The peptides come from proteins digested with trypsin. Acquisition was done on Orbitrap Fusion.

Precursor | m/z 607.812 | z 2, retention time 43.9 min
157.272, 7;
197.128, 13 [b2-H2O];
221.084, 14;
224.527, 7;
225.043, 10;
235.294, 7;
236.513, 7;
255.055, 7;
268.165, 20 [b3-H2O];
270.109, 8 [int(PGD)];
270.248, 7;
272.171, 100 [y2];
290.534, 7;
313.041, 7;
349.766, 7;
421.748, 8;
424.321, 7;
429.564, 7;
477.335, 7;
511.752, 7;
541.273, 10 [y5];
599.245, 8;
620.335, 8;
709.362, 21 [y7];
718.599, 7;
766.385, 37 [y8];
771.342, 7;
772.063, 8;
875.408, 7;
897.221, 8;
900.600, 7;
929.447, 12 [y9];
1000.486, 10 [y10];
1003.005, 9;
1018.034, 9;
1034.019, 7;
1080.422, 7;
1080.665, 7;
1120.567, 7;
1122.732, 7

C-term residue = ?
R = arginine.

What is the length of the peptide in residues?
Residues: 12.

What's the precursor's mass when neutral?
1213.609 Da, the result of (m/z minus 1.00728) times 2.

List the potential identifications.
ITAYGPAPGDPR
ID confidence: 99%